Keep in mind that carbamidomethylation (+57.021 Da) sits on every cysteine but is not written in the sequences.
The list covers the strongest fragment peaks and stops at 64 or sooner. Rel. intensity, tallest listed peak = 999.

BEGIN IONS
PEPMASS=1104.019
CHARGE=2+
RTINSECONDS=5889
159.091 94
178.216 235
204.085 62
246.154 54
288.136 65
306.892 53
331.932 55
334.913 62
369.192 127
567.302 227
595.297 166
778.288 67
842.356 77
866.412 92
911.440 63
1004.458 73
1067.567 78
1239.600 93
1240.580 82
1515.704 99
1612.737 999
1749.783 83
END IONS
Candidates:
1. VTWAHPEFGQVLASCSFDR [0.90]
Monoisotopic mass: 2206.0266 Da
Bonds covered: 5 of 18
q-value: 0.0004
Protein match: Nucleoporin SEH1 (SEH1L, Q96EE3)
Observed mass: 2206.023 Da
Annotated peaks: 159.09 = Imm-W, 288.14 = internal-TW, 369.19 = b3-H2O, 567.30 = a5, 595.30 = b5, 842.36 = y7, 866.41 = y15-H2O 2+, 1239.60 = y11, 1515.70 = y13, 1612.74 = y14, 1749.78 = y15

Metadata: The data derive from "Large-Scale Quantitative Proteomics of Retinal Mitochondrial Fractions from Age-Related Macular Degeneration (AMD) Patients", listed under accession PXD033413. The sample under study is from Homo sapiens. The sample was digested using trypsin. Which instrument? Orbitrap Fusion Lumos.